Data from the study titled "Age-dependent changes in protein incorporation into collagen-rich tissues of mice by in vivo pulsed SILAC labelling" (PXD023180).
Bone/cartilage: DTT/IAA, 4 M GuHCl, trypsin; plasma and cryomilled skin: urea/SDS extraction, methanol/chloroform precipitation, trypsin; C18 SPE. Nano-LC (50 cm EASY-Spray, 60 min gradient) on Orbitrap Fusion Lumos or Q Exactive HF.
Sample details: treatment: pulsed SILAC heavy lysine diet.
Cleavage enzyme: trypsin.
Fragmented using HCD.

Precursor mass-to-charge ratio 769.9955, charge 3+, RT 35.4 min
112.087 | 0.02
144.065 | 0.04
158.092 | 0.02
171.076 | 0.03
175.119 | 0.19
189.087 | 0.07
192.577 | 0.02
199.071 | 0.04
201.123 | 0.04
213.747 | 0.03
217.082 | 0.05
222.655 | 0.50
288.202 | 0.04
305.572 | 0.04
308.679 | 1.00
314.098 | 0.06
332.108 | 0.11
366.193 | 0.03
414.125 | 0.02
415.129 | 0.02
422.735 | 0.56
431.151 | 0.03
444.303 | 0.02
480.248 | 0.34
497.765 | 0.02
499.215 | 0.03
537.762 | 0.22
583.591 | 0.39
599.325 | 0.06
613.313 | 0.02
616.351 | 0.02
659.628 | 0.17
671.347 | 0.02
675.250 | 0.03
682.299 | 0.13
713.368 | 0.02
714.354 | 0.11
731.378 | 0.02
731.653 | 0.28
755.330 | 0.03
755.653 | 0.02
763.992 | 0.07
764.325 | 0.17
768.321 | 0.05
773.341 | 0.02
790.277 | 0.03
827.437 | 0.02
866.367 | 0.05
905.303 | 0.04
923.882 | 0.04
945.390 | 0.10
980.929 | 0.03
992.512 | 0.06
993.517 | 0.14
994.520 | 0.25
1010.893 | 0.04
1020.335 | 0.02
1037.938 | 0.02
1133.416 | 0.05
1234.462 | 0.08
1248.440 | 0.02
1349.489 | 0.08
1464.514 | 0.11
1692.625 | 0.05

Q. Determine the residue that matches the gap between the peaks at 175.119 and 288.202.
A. The separation is 113.083, consistent with leucine or isoleucine (L/I) at residue mass 113.084.

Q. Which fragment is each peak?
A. 112.087 is imm(R-17); 158.092 is y(1)-17; 175.119 is y(1); 189.087 is a(2); 199.071 is b(2)-18; 217.082 is b(2); 222.655 is y(3)^2+; 288.202 is y(2); 308.679 is y(5)^2+; 314.098 is b(3)-18; 332.108 is b(3); 366.193 is y(6)^2+; 422.735 is y(7)^2+; 444.303 is y(3); 480.248 is y(8)^2+; 537.762 is y(9)^2+; 599.325 is y(5)-17; 616.351 is y(5); 659.628 is y(18)^3+; 675.250 is b(13)^2+; 682.299 is y(12)^2+; 713.368 is y(6)-18; 714.354 is y(6)-17; 731.378 is y(6); 731.653 is y(20)^3+; 755.330 is b(7)-18; 763.992 is precursor-18^3+; 764.325 is precursor-17^3+; 768.321 is y(14)^2+; 773.341 is b(7); 827.437 is y(7)-17; 866.367 is y(16)-17^2+; 923.882 is y(17)-17^2+; 945.390 is b(9); 1010.893 is b(19)^2+; 1037.938 is y(19)-17^2+; 1234.462 is b(12); 1349.489 is b(13); 1464.514 is b(14); 1692.625 is b(16)

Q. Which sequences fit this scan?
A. DTDLDGRGDACDDDIDGDRIR, 99%